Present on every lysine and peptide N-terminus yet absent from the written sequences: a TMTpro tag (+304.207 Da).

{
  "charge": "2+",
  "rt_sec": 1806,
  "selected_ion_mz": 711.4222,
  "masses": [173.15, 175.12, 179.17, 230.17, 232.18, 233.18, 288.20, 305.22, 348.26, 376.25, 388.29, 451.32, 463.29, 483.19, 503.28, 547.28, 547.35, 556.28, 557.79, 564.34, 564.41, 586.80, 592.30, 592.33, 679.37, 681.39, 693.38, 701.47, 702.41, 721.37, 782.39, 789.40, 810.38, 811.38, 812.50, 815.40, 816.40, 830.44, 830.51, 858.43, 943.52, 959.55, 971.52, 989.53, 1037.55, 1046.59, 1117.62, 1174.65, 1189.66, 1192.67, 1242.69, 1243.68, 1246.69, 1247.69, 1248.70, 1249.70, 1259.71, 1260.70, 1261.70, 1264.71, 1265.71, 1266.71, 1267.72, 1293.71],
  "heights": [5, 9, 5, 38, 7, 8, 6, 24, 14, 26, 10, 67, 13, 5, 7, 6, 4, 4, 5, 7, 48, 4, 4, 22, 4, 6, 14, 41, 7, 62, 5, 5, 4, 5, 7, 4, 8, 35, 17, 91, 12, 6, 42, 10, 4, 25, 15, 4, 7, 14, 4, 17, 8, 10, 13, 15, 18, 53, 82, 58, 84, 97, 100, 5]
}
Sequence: ASEEHLK 99%
Modified residues: only the fixed ones
Formula: C50[13C]14H106N12[15N]4O19
Intensity explained: 43%
Cleavages seen: 6 of 6
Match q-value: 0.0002
Matched peaks: 451.32 [y1], 564.41 [y2], 701.47 [y3], 830.51 [y4], 959.55 [y5], 1046.59 [y6], 376.25 [b1], 463.29 [b2], 592.33 [b3], 721.37 [b4], 858.43 [b5], 971.52 [b6], 812.50 [y4-H2O], 348.26 [a1], 564.34 [a3], 693.38 [a4], 830.44 [a5], 943.52 [a6], 702.41 [prec-H2O 2+], 483.19 [internal SEEH], 305.22 [whole tag]

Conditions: Sample species: Mus musculus. Tissue fractions separated on short gels, in-gel trypsin digestion, TMT 18-plex labelling, pooling, basic pH RP offline fractionation, then nano C18 RP LC-MS/MS (90 min) on Orbitrap Exploris 480 in data-dependent HCD mode. The sample: run type: fraction series; material: cerebellum; fraction: 54. Digestion: trypsin. MS2 spectra: HCD, acquired on Orbitrap Exploris 480.